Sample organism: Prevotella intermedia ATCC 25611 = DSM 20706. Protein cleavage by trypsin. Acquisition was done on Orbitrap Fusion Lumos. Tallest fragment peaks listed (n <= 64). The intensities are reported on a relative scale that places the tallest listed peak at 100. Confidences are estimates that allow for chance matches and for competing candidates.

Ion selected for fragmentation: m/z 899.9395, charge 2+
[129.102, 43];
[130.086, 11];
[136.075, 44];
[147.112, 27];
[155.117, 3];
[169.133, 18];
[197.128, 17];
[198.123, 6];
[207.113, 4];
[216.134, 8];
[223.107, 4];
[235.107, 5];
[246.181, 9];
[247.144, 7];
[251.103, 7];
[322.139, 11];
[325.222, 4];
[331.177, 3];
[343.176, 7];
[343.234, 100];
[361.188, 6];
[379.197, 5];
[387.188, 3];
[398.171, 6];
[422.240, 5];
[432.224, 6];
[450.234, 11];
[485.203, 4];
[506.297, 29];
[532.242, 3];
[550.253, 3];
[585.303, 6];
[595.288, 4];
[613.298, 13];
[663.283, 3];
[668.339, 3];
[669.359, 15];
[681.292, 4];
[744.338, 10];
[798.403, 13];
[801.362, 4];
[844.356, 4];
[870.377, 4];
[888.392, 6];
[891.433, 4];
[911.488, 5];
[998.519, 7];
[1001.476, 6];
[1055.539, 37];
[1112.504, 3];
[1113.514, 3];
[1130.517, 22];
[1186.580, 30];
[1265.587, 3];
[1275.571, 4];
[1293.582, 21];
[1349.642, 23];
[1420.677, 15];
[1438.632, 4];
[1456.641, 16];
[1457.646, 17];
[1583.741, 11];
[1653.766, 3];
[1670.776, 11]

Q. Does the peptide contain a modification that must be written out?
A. No, there is none to report.

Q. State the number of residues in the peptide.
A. 15 amino acid residues.

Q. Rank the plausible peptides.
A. KSYAYMGSIEYYPVK
How sure: 99%

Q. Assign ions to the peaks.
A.
* 147.112 = y(1)
* 246.181 = y(2)
* 343.234 = y(3)
* 506.297 = y(4)
* 669.359 = y(5)
* 798.403 = y(6)
* 911.488 = y(7)
* 998.519 = y(8)
* 1055.539 = y(9)
* 1186.580 = y(10)
* 1349.642 = y(11)
* 1420.677 = y(12)
* 1583.741 = y(13)
* 1670.776 = y(14)
* 216.134 = b(2)
* 379.197 = b(3)
* 450.234 = b(4)
* 613.298 = b(5)
* 744.338 = b(6)
* 801.362 = b(7)
* 888.392 = b(8)
* 1001.476 = b(9)
* 1130.517 = b(10)
* 1293.582 = b(11)
* 1456.641 = b(12)
* 129.102 = y(1)-H2O
* 130.086 = y(1)-NH3
* 325.222 = y(3)-H2O
* 198.123 = b(2)-H2O
* 361.188 = b(3)-H2O
* 432.224 = b(4)-H2O
* 595.288 = b(5)-H2O
* 870.377 = b(8)-H2O
* 1112.504 = b(10)-H2O
* 1275.571 = b(11)-H2O
* 1438.632 = b(12)-H2O
* 422.240 = a(4)
* 585.303 = a(5)
* 1265.587 = a(11)
* 891.433 = parent-NH3++
* 169.133 = internal PV-CO
* 197.128 = internal PV
* 207.113 = internal YA-CO
* 223.107 = internal SY-CO
* 235.107 = internal YA
* 251.103 = internal SY
* 322.139 = internal SYA
* 387.188 = internal GSIE
* 398.171 = internal YAY
* 485.203 = internal SYAY
* 136.075 = immonium Y
* 1113.514 = b(10)-H2O 13C
* 1457.646 = b(12) 13C

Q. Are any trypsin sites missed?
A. It contains 1, located after K1.